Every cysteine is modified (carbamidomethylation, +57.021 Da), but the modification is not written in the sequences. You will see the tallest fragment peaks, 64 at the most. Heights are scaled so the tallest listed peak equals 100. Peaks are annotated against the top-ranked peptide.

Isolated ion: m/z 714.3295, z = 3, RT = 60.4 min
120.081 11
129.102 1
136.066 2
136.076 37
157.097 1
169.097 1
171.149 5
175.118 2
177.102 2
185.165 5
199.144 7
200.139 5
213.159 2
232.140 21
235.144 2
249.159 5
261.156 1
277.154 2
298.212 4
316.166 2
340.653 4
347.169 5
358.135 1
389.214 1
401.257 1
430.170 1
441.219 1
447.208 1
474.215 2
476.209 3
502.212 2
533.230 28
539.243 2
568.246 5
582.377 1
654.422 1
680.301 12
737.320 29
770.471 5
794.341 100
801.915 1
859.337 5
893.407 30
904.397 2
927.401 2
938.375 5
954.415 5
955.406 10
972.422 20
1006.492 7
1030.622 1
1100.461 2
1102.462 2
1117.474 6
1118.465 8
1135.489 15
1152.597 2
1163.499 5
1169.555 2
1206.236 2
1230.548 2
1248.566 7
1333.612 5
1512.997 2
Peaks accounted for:
175.118: y1
232.140: y2
347.169: y3
476.209: y4
533.230: y5
680.301: y6
340.653: y6^2
737.320: y7
794.341: y8
893.407: y9
447.208: y9^2
1006.492: y10
1169.555: y11
502.212: b3
859.337: b6
972.422: b7
1135.489: b8
1248.566: b9
954.415: b7-18
1117.474: b8-18
1118.465: b8-17
1230.548: b9-18
474.215: a3
129.102: int(VG-28)
157.097: int(VG)
185.165: int(LV-28)
213.159: int(LV)
249.159: int(LY-28)
277.154: int(LY)
358.135: int(NDQ)
120.081: imm. F
136.076: imm. Y
Peptide call: [Acetyl]-CLWNDQLYLVGGFGEDGR (high, 99%)
Explained intensity: 81%
Backbone bonds with an ion: 13 of 17

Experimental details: The origin of the sample is Homo sapiens. For these spectra the fragmentation method was HCD.